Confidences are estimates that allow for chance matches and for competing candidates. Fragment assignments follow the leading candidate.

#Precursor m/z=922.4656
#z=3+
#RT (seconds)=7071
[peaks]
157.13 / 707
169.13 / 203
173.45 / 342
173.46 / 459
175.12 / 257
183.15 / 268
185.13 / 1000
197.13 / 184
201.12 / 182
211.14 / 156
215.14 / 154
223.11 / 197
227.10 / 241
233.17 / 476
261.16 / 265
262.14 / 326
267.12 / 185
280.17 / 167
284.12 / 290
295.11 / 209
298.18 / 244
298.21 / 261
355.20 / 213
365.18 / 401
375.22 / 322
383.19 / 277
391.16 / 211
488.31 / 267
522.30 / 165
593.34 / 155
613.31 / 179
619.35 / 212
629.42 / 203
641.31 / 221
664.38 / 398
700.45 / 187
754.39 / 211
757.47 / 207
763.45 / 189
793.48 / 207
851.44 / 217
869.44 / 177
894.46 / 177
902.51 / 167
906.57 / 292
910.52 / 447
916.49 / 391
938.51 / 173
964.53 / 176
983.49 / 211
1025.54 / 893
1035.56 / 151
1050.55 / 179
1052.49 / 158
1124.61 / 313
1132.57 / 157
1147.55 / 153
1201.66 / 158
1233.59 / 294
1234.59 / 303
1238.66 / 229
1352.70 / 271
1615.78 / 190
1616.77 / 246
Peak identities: b5+ (629.42); b6+ (700.45); b7+ (757.47)
What it could be: {"RFVLIAGPC(cam)VMESQELM(ox)DEVAGGIK": "35%", "RFVLIAGPC(cam)VM(ox)ESQELMDEVAGGIK": "25%"}
Observed mass: 2764.375 Da
Likely interfering peptide: LALFENIHPIPEGVSYNSYMLLDK, charge 3, m/z 921.81; its peaks: b2+ (185.13); y2+ (262.14); b3+ (298.21); y3+ (375.22); y4+ (488.31); y5+ (619.35); y7+ (869.44); b8+ (938.51); y8+ (983.49); b9+ (1035.56); y10+ (1233.59); y14+ (1615.78)

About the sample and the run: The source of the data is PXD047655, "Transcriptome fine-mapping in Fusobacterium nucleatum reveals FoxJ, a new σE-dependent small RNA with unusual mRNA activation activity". Sampled organism(s): Fusobacterium nucleatum subsp. nucleatum ATCC 23726. Sample details: strain: ATCC 23726; material: cells; genome: NZ_CP028109.1. Digestion enzyme: trypsin. Spectra from Orbitrap Fusion, fragmentation method HCD.